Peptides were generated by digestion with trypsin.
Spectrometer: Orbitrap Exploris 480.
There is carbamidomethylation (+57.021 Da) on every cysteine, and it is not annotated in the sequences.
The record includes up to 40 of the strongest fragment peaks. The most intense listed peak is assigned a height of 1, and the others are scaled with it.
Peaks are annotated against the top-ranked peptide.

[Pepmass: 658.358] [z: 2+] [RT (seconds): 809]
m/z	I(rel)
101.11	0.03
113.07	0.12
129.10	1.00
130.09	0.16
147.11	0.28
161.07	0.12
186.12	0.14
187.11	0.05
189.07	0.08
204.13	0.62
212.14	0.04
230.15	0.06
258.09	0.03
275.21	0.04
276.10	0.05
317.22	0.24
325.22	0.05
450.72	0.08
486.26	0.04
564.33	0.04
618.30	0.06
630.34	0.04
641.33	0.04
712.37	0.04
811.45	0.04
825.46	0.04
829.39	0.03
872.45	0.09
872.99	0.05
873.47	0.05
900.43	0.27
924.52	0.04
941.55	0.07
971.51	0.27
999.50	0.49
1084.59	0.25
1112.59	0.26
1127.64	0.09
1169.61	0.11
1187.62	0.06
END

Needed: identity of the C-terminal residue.
That is lysine (K).

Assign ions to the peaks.
y(1) +K	147.11
y(2) +G	204.13
y(3) +I	317.22
y(9)	941.55
y(11) +SV	1127.64
y(11)^2	564.33
b(2) +GM	189.07
b(3) +S	276.10
b(6) +VSR	618.30
b(8) +PN	829.39
b(9) +A	900.43
b(9)^2	450.72
b(10) +V	999.50
b(11) +I	1112.59
b(12) +G	1169.61
y(1)-18	129.10
y(1)-17	130.09
y(2)-18	186.12
y(2)-17	187.11
y(9)-17	924.52
b(3)-18	258.09
a(2)	161.07
a(10)	971.51
a(11)	1084.59
K immonium	101.11

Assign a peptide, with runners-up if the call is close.
1. GMSVSRPNAVIGK [99%]

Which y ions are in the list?
y1, y2, y3, y9 and y11.

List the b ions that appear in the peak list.
b2, b3, b6, b8, b9, b10, b11 and b12.

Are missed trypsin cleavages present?
None present.

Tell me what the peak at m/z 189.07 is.
mz=189.07; ion=b(2); description=the first 2 residues (GM), charge 1+